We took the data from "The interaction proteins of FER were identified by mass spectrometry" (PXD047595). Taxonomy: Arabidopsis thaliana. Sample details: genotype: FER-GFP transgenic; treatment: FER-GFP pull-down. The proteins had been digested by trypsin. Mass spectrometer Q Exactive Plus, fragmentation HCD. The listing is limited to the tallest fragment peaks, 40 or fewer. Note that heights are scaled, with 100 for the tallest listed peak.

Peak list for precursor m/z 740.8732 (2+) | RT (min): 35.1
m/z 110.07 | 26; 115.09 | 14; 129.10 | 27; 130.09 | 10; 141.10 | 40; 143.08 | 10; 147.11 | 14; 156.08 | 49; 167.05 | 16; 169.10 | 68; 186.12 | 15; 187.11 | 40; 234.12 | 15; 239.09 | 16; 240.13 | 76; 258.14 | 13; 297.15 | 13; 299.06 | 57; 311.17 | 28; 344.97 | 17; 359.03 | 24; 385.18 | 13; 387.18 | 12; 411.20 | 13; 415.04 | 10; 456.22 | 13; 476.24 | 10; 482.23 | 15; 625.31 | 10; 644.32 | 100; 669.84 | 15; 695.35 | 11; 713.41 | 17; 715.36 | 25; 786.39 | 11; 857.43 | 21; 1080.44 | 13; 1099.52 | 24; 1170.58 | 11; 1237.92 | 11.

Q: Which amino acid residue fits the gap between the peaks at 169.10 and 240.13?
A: Difference 71.03, in line with alanine (A) (residue mass 71.04).

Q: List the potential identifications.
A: APAAGGGAAAAAPAAEEK
Conf.: firm

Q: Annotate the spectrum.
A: 115.09 (internal-AA-CO), 129.10 (y1-H2O), 130.09 (y1-NH3), 141.10 (a2), 143.08 (internal-AA), 147.11 (y1), 169.10 (b2), 240.13 (b3), 258.14 (y2-H2O), 297.15 (internal-PAAG), 311.17 (b4), 387.18 (y3-H2O), 411.20 (internal-PAAGGG), 456.22 (y10-NH3^2), 476.24 (y4), 482.23 (b7), 644.32 (y6), 695.35 (b10), 715.36 (y7), 786.39 (y8), 857.43 (y9), 1170.58 (y14)

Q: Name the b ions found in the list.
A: b2, b3, b4, b7 and b10.

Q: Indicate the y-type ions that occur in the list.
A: y1, y4, y6, y7, y8, y9 and y14.